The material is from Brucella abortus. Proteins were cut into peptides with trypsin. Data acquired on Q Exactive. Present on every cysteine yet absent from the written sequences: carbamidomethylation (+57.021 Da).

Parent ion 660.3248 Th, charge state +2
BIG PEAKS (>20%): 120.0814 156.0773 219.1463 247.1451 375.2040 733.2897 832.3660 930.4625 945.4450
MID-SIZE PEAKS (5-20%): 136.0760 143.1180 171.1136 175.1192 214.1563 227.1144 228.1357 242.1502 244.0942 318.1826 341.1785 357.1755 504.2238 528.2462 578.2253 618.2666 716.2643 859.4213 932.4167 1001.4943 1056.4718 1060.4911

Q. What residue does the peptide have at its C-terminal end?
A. Histidine, H.

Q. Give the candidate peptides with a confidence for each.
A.
* FVQLVDNYNAH | 0.99

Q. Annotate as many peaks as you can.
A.
120.08  imm(F)
136.08  imm(Y)
156.08  y1
214.16  internal QL-CO
227.11  y2
228.14  internal VQ
242.15  internal QL
247.15  b2
375.20  b3
504.22  y4
528.25  y9-H2O(2+)
618.27  y5
716.26  y6-NH3
733.29  y6
832.37  y7
945.45  y8
1056.47  y9-NH3

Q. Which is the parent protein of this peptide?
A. PtsH, phosphocarrier protein HPr (ptsH, Q57AG4), residues 37 to 47.

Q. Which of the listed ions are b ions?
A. b2 and b3.

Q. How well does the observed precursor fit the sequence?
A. A theoretical m/z of 660.3226 puts the error at +3.4 ppm.

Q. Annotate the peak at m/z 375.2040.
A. m/z 375.2040 is labelled b3, which refers to the first 3 residues (FVQ), charge 1+.